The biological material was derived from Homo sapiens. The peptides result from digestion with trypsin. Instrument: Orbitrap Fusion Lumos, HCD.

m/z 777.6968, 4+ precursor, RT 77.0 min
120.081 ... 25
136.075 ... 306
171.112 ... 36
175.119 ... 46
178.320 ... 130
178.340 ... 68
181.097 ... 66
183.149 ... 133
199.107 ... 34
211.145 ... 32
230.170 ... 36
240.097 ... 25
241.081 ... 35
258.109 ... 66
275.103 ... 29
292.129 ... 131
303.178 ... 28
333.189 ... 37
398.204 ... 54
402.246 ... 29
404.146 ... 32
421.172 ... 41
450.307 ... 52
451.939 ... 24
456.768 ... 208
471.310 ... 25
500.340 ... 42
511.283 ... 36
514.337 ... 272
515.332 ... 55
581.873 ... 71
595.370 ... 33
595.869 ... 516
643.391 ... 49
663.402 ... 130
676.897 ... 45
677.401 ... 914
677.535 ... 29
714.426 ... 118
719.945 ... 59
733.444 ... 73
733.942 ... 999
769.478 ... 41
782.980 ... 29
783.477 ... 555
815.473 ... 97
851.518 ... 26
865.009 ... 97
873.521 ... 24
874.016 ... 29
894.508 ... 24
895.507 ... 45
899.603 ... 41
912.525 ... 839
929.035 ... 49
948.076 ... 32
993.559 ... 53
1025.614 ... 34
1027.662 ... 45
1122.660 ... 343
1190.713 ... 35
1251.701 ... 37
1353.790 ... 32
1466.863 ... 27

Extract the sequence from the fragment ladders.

Since the precursor at m/z 777.6968 has charge 4+, its neutral mass is 3106.758 Da.

From a start of water plus a proton (19.018), the y ions read from the C-terminal end:
y1 175.119: +156.101 = R
y2 303.178: +128.059 = Q
y3 402.246: +99.068 = V
y4 515.332: +113.086 = L/I
y5 643.391: +128.059 = Q
y6 714.426: +71.035 = A
y7 815.473: +101.047 = T
y8 912.525: +97.052 = P
y9 1025.614: +113.089 = L/I
y10 1122.660: +97.046 = P
y11 1251.701: +129.041 = E
Beyond the last y ion, up to the whole peptide (MH+): 1856.06 = a stretch that the mass alone does not identify

b ladder from the N-terminus, baseline proton = 1.007:
b(n) 899.603: +898.596 = a stretch that the mass alone does not identify
b(n) 1027.662: +128.059 = Q
b(n) 1353.790: +326.128 = a gap consistent with Y + Y
b(n) 1466.863: +113.073 = L/I

Across the two ladders, b 1466.863 to the complement of y 1251.701: 390.21 = a stretch that the mass alone does not identify

The steps fix (898.596 Da)Q(326.128 Da)L(390.21 Da)EPLPTAQLVQR, where a mass stands for residues that they leave open. Leu and Ile weigh the same, so both are written L.

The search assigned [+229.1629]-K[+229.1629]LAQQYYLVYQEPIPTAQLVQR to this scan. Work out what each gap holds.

- [+229.1629]-K[+229.1629]LAQ: calculated 898.601, observed 898.596
- YY: calculated 326.127, observed 326.128
- VYQ: calculated 390.190, observed 390.21
Calculated mass 3106.758 Da; observed 3106.758 Da.

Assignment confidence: very high
Fragment matches:
136.075  imm Y
171.112  internal PT-CO
175.119  y1
181.097  internal PT-H2O
183.149  internal PI-CO
199.107  internal PT
211.145  internal PI
230.170  intact tag
240.097  internal QE-H2O
258.109  internal QE
292.129  internal QY
303.178  y2
398.204  internal PTAQ
402.246  y3
421.172  internal YQE
450.307  b4 2+
456.768  y8 2+
511.283  internal PTAQL
514.337  b5 2+
515.332  y4
595.869  b6 2+
643.391  y5
677.401  b7 2+
714.426  y6
733.942  b8 2+
783.477  b9 2+
815.473  y7
865.009  b10 2+
894.508  y8-H2O
895.507  y8-NH3
899.603  b4
912.525  y8
929.035  b11 2+
993.559  b12 2+
1025.614  y9
1027.662  b5
1122.660  y10
1251.701  y11
1353.790  b7
1466.863  b8